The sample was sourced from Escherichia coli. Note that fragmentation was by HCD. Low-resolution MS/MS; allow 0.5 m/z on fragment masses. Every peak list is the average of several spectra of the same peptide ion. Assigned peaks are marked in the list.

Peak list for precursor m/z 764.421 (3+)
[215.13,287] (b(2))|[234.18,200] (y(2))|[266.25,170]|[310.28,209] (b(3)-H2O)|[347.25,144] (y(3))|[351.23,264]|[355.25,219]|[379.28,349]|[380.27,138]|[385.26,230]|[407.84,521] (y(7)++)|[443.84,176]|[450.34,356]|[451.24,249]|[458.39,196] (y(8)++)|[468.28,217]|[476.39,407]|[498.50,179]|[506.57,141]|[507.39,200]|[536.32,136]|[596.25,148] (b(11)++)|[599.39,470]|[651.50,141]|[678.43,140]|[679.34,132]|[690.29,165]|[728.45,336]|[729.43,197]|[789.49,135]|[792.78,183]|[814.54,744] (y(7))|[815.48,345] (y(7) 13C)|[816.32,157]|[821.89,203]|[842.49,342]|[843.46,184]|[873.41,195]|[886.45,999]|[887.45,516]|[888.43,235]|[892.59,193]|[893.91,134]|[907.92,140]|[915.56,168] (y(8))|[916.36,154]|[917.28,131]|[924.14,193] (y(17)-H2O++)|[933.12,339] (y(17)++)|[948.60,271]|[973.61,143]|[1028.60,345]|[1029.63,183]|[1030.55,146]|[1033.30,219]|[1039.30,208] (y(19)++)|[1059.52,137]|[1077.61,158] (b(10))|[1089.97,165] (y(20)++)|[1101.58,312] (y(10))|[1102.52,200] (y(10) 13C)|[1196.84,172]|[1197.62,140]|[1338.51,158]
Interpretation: LTLVN(+0.98)HLGIDLGETPEQILSK
Probability correct: 99%
Modifications: deamidation on N5
Theoretical neutral mass: 2290.2420 Da
From protein: Quinone-dependent D-lactate dehydrogenase (dld, P06149)
Protein positions: 185-205
Species: Escherichia coli
Order not fixed by the main ion series: L3-V4, N5-D10, G12-E13, P15-I18, S20-K21